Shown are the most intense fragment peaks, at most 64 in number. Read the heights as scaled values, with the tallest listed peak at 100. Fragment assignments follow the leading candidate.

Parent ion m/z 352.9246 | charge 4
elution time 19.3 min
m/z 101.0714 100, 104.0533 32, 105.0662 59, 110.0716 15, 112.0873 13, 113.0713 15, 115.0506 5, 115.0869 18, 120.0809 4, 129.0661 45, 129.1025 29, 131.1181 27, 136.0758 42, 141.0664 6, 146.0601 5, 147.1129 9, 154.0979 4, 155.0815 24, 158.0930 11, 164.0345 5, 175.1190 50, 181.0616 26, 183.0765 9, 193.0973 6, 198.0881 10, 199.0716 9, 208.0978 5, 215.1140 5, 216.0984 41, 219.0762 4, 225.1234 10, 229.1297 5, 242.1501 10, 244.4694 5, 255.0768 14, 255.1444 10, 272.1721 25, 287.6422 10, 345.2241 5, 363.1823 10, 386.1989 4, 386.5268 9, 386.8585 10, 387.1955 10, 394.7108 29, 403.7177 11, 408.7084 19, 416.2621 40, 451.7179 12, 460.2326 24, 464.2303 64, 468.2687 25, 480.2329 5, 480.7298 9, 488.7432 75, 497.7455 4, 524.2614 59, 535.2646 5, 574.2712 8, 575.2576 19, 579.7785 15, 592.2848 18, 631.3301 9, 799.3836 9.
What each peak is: y1 at 175.1190, y2 at 272.1721, y7++ at 403.7177, y9++ at 497.7455, b2 at 129.0661, b3 at 216.0984, y1-NH3 at 158.0930, y2-NH3 at 255.1444, y4-NH3 at 468.2687, y5-NH3 at 631.3301, y7-H2O++ at 394.7108, y8-H2O++ at 460.2326, y9-H2O++ at 488.7432, y10-H2O++ at 524.2614, b3-H2O at 198.0881, a2 at 101.0714, imm(M) at 104.0533, imm(R-NH3) at 112.0873, imm(Y) at 136.0758
Sequence: GASQAGMTGYGRPR, 0.90
Formula: C57H93N21O19S
Monoisotopic mass: 1407.6677 Da
Mass error: +1.1 ppm
Share of listed intensity explained: 50%
Cleavages seen: 6 of 13
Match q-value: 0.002
Species: Homo sapiens
Precursor neutral mass: 1407.669 Da
Order not fixed by the main ion series: G1-A2, Q4-A5, G6-M7, T8-R12

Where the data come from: Material from Homo sapiens was analysed. Radical prostatectomy tissue in RNAlater, lysed in 6 M urea/DTT, reduced, alkylated, trypsin digested, HLB SPE desalted; nanoLC C18 reversed phase, Orbitrap positive-mode data-dependent HCD, label-free. Conditions of this sample: material: prostate tissue; clinical group: benign prostatic hyperplasia. Digest: trypsin. The instrument was Q Exactive, and the fragmentation method was HCD.